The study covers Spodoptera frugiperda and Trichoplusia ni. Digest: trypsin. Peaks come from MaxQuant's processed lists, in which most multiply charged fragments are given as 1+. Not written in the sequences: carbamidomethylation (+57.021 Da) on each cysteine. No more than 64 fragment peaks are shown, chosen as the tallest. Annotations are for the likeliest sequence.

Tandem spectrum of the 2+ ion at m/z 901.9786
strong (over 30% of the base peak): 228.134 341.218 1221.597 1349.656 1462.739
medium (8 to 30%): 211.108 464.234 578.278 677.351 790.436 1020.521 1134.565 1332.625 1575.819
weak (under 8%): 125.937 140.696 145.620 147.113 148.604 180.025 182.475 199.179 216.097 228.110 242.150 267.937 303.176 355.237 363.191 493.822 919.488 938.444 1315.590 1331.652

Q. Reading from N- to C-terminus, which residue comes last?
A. K (lysine).

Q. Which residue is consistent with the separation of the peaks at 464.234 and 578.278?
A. Measured gap 114.044 versus residue mass 114.043: a match to asparagine (N).

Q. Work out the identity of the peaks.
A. 147.113 y1, 363.191 y3, 464.234 y4, 578.278 y5, 677.351 y6, 790.436 y7, 1020.521 y9, 1134.565 y10, 1221.597 y11, 1349.656 y12, 1462.739 y13, 1575.819 y14, 228.134 b2, 341.218 b3, 1331.652 y12-H2O, 1332.625 y12-NH3, 211.108 b2-NH3, 216.097 QS internal, 242.150 QL internal, 355.237 QLL internal

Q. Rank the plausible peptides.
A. {"VQLLQSNTEIVNTTDK": 0.99}